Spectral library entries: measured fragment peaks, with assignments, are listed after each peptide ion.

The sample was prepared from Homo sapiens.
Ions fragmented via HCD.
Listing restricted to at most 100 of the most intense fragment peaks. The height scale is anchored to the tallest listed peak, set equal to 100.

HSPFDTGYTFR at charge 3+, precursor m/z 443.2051
110.071 [30] immonium H,
113.071 [3],
115.087 [3],
116.070 [3],
119.049 [5],
120.080 [44] immonium F,
129.102 [4],
131.081 [3] internal TG-CO,
136.075 [82] immonium Y,
147.581 [3],
152.081 [4],
153.065 [3],
158.092 [9] y1-NH3,
159.076 [3] internal TG,
162.065 [4],
167.081 [2] internal SP-H2O,
171.076 [4],
171.149 [3],
173.128 [3],
175.118 [38] y1,
179.092 [3],
180.076 [4],
183.148 [6],
185.091 [3] internal SP,
190.097 [5],
192.101 [3],
193.096 [13],
195.087 [3],
197.102 [3] a2,
199.070 [15],
203.115 [3] y3-H2O++,
207.087 [3] b2-H2O,
212.119 [3] y3++,
217.133 [8] internal PF-CO,
219.077 [3],
219.112 [5],
221.111 [3],
221.127 [9] internal TF-CO,
225.097 [55] b2,
237.122 [4],
245.128 [3] internal PF,
249.122 [9] internal TF,
262.153 [5],
263.101 [3] internal FD,
275.113 [12],
284.645 [4] y4-H2O++,
292.138 [9],
292.625 [2] b5++,
293.651 [4] y4++,
298.133 [3],
304.134 [4],
305.160 [11] y2-NH3,
311.141 [16],
313.158 [7] y5-H2O++,
314.148 [5] internal SPF-H2O,
320.146 [9],
322.147 [8] b3,
322.185 [35] y2,
326.187 [3],
332.159 [3] internal SPF,
334.143 [10] b6-H2O++,
339.652 [3],
343.711 [3],
344.170 [4],
348.657 [15],
356.722 [3],
357.224 [6],
360.153 [8] internal PFD,
362.654 [5] b7-H2O++,
379.207 [9],
388.195 [3],
405.221 [4] y3-H2O,
406.208 [4] y3-NH3,
423.233 [100] y3,
433.218 [5],
441.224 [5] a4,
447.186 [5] internal SPFD,
451.208 [9] b4-H2O,
468.231 [2],
469.218 [35] b4,
502.304 [3],
548.226 [2],
566.233 [25] b5-H2O,
568.288 [8] y4-H2O,
584.243 [24] b5,
586.296 [50] y4,
625.308 [8] y5-H2O,
626.299 [4],
643.316 [57] y5,
649.268 [4],
667.282 [3] b6-H2O,
673.403 [3],
686.343 [3],
706.293 [10],
713.446 [2],
724.300 [12] b7-H2O,
742.310 [6] b7,
744.365 [7] y6,
770.460 [4],
841.381 [5] y7-H2O
Assignment confidence: very strong